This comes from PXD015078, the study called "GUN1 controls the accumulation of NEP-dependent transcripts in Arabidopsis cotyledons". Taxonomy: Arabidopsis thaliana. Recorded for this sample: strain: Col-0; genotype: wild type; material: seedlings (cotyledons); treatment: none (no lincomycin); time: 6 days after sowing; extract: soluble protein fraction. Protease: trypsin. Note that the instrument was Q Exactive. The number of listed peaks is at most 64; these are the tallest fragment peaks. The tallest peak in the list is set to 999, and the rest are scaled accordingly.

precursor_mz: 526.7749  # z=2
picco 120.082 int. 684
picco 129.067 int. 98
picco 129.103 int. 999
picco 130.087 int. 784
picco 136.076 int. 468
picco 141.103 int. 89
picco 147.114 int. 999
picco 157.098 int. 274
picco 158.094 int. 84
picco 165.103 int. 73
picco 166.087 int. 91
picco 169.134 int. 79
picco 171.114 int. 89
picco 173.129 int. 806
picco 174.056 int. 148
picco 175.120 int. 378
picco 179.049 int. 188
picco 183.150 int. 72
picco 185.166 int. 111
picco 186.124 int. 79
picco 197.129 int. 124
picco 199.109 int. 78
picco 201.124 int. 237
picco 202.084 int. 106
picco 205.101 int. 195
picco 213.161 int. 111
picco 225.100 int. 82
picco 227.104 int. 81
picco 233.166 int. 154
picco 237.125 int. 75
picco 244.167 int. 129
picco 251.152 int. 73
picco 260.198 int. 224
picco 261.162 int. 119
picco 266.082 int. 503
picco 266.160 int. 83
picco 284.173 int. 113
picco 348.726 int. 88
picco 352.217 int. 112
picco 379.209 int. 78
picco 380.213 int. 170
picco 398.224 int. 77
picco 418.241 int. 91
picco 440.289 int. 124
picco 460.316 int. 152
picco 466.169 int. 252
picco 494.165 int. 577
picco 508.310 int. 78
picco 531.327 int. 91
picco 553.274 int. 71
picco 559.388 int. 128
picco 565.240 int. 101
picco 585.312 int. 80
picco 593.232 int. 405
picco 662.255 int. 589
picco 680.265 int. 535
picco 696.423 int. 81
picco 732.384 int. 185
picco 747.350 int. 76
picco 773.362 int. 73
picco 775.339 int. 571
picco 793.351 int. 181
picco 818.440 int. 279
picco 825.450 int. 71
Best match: GN(-nh3)SDHVSIIK (prob. 0.70); else something else (prob. 0.30)
Measured neutral mass: 1051.535 Da
Peak assignments: 129.103 is y1-H2O; 130.087 is y1-NH3; 147.114 is y1; 260.198 is y2; 348.726 is y6²⁺; 460.316 is y4; 466.169 is a5; 494.165 is b5; 559.388 is y5; 565.240 is a6; 593.232 is b6; 662.255 is b7-H2O; 680.265 is b7; 775.339 is b8-H2O; 793.351 is b8